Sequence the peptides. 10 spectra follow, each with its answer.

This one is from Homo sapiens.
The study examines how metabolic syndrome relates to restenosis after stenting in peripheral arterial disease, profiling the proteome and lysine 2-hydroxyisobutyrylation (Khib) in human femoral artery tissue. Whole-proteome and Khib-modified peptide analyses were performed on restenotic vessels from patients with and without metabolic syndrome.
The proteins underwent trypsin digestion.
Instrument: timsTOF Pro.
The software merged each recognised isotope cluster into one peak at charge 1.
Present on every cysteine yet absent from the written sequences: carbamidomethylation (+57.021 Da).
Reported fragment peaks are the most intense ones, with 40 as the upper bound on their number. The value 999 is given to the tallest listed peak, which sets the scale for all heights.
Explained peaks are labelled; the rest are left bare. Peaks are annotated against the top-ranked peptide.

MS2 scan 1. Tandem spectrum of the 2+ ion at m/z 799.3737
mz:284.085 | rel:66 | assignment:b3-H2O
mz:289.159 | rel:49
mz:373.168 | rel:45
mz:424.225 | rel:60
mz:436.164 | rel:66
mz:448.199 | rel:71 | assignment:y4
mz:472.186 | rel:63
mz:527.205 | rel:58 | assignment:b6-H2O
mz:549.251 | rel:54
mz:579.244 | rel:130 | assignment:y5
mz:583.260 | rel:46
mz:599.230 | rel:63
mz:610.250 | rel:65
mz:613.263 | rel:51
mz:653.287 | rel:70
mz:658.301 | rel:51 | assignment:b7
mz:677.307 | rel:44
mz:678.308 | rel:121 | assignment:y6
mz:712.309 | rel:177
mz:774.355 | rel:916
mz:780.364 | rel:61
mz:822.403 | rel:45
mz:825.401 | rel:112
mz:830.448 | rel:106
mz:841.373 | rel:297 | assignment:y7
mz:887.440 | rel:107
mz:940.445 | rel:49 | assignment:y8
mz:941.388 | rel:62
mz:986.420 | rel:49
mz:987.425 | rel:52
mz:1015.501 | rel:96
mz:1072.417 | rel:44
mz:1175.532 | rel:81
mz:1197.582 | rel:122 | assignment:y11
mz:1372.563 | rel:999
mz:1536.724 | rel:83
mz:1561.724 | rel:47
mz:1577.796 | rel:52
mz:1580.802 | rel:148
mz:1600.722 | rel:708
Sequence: EGDVGSLVYVMEDGK
Match confidence: high
Molecular formula: C68H108N16O26S
Backbone bonds with an ion: 6 of 14

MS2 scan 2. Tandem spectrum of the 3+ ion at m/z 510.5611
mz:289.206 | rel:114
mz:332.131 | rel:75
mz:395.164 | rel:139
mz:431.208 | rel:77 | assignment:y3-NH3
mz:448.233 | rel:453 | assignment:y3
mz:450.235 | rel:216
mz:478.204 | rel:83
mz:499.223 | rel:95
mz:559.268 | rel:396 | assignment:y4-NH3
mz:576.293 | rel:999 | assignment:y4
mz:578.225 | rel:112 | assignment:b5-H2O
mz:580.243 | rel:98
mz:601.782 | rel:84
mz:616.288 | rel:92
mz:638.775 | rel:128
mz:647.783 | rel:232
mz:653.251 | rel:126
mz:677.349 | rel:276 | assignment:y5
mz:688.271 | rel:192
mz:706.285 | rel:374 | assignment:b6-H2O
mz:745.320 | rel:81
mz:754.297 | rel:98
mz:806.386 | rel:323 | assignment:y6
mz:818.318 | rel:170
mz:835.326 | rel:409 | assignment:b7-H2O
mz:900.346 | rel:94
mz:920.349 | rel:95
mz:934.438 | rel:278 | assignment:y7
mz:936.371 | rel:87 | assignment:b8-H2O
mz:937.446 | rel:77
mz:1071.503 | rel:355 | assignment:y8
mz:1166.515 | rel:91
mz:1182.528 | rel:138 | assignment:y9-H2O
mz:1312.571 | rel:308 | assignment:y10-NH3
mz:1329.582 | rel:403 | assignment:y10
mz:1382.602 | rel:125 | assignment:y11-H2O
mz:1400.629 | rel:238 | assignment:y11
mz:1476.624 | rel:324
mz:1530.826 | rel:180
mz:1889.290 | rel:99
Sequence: EAEEHQETQCLR
Match confidence: very high
Molecular formula: C60H96N20O25S
Backbone bonds with an ion: 8 of 11

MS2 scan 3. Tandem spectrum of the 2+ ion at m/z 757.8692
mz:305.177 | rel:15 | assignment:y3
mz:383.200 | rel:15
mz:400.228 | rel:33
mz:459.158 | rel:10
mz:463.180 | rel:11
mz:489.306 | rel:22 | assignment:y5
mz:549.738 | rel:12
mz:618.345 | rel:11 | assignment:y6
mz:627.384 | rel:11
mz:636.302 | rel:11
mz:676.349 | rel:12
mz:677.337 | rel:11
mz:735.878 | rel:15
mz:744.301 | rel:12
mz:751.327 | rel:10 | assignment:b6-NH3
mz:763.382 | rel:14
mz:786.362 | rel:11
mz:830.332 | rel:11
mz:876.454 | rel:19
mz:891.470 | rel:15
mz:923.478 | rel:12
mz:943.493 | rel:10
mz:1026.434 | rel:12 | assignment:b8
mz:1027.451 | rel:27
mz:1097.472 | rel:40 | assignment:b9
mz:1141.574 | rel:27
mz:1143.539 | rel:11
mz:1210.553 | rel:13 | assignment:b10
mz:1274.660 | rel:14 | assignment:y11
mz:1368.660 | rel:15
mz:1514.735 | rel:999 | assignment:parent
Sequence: [-17.0265]-QELEREEEALASK
Match confidence: high
Molecular formula: C63H103N17O26
Backbone bonds with an ion: 5 of 12

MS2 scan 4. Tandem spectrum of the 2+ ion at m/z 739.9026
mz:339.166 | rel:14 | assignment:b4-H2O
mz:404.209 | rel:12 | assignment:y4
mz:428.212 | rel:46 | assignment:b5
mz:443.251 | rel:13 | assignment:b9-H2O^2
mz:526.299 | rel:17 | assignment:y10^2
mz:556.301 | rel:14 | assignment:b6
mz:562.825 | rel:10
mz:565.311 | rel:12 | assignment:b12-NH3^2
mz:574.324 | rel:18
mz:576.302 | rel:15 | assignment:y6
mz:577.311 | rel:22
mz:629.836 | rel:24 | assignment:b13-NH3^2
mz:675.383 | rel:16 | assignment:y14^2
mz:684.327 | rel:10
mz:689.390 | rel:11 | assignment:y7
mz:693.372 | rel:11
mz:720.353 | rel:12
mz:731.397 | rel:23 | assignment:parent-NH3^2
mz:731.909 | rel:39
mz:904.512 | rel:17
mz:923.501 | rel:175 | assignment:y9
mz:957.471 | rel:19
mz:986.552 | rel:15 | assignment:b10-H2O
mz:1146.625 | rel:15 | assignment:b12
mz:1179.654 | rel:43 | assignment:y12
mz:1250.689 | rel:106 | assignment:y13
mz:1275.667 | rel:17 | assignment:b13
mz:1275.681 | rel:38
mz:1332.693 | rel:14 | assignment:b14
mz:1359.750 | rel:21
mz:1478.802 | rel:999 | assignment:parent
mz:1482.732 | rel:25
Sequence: EVAGAKPHITAAEGK
Match confidence: very high
Molecular formula: C64H107N19O21
Backbone bonds with an ion: 11 of 14

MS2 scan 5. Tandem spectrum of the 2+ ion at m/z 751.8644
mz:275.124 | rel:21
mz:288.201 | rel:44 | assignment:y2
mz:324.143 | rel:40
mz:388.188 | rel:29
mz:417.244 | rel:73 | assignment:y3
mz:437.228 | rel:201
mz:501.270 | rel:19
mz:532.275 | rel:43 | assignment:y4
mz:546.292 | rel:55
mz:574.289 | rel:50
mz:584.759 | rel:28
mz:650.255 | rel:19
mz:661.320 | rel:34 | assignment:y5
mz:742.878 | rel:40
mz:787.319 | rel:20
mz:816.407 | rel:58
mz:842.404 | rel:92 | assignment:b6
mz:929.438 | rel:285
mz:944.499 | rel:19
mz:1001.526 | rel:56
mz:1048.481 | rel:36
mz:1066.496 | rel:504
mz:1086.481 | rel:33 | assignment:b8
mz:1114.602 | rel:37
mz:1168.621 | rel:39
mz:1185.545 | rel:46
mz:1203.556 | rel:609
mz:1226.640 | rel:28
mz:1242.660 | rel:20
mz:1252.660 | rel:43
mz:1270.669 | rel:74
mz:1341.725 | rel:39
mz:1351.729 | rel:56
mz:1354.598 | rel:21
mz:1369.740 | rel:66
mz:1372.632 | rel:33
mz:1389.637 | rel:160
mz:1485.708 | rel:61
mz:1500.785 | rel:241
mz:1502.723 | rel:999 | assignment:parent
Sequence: RM[+15.9949]KWHSEDEIR
Match confidence: high
Molecular formula: C63H99N21O20S
Backbone bonds with an ion: 4 of 10

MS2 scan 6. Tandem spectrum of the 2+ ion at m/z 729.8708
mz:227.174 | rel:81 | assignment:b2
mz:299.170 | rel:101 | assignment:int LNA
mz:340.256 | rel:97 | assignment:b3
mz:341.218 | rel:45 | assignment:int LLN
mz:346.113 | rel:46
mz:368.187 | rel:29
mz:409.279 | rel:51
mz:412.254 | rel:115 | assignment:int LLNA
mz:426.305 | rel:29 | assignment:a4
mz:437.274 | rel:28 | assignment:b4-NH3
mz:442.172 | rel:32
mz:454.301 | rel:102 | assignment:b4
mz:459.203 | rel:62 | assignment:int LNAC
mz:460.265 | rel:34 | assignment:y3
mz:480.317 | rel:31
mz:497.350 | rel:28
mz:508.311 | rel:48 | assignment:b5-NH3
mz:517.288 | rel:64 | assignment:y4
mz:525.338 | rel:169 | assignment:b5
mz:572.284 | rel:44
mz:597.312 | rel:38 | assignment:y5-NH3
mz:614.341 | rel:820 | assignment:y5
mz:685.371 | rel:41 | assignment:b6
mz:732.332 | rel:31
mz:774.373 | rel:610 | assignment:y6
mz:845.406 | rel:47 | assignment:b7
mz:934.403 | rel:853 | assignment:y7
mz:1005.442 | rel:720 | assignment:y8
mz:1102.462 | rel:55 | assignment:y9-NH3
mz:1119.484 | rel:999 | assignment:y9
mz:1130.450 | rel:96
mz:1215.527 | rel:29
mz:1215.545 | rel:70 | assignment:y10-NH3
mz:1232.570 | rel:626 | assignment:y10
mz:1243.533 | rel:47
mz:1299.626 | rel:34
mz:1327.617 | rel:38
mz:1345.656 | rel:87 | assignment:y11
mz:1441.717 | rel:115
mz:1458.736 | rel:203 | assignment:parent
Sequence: ILLNACCPGWVR
Match confidence: very high
Molecular formula: C64H103N19O16S2
Backbone bonds with an ion: 9 of 11

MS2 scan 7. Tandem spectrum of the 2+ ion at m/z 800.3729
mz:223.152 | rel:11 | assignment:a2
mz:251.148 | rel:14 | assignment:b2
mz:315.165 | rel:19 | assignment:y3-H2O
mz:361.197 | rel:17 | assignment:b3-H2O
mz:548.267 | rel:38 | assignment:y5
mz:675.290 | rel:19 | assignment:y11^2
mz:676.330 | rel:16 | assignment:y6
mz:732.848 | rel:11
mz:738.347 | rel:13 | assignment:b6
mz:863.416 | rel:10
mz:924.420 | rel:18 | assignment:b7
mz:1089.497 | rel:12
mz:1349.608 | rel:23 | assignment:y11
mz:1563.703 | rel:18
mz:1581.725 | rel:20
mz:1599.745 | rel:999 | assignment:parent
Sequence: HIQETEWQSQEGK
Match confidence: high
Molecular formula: C68H102N20O25
Backbone bonds with an ion: 4 of 12

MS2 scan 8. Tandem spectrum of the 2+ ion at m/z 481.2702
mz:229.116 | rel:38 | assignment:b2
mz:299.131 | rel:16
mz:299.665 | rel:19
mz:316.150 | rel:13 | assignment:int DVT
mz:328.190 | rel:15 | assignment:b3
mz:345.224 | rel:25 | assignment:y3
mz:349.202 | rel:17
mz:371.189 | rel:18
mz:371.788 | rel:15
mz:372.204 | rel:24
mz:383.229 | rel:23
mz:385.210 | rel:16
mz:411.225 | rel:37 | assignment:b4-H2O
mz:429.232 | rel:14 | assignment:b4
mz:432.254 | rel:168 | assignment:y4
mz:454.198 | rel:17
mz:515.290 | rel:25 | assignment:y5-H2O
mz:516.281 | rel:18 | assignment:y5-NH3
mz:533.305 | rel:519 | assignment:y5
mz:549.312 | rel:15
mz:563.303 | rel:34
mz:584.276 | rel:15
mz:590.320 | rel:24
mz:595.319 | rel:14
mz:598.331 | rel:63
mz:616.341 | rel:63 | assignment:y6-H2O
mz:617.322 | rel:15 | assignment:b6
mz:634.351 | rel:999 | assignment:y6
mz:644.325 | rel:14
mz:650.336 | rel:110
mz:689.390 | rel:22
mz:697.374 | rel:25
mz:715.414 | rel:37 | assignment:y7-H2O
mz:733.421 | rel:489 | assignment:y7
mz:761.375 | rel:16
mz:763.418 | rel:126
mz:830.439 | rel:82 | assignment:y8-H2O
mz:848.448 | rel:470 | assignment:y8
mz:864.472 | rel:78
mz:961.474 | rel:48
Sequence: LDVTTSIGR
Match confidence: very high
Molecular formula: C40H72N12O15
Backbone bonds with an ion: 6 of 8

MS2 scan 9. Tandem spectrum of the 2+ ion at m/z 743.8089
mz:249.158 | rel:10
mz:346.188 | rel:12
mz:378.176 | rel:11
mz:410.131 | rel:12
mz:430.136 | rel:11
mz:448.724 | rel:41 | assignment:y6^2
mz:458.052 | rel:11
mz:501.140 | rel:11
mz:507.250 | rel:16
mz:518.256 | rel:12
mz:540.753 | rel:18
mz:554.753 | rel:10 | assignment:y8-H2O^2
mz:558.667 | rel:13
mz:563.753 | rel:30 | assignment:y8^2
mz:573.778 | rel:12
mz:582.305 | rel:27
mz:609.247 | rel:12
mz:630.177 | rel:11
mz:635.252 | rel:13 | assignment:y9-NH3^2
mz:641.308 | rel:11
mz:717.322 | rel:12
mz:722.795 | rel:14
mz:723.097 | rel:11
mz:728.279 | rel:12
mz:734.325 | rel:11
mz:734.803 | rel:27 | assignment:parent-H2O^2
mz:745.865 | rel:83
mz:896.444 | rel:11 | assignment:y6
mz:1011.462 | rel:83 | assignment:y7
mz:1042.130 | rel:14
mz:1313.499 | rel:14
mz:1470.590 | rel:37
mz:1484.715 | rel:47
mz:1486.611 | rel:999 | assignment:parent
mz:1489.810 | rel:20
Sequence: EACDDYRLCER
Match confidence: high
Molecular formula: C58H91N19O23S2
Backbone bonds with an ion: 3 of 10

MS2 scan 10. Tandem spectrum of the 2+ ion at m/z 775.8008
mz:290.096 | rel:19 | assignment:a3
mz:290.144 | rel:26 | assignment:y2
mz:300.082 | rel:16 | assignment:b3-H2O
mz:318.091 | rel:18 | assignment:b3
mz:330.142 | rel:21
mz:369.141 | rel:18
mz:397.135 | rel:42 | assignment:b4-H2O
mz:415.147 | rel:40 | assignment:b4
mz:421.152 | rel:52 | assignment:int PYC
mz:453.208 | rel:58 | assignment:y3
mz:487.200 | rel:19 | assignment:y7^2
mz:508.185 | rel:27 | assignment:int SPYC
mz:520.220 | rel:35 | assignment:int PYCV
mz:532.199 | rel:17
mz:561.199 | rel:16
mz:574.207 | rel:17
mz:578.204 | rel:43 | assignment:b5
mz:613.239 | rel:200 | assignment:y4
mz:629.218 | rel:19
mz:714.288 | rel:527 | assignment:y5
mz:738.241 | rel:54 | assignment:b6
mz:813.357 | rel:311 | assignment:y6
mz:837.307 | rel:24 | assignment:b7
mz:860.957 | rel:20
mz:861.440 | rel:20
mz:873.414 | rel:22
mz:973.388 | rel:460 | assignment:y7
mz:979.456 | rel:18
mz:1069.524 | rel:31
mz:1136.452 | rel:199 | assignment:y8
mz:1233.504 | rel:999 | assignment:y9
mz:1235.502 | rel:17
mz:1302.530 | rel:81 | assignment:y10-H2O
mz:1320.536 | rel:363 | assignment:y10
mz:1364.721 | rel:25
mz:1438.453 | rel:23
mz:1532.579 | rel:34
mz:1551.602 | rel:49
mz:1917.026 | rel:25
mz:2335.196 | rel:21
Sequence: DDSPYCVTCYDR
Match confidence: very high
Molecular formula: C63H91N17O25S2
Backbone bonds with an ion: 9 of 11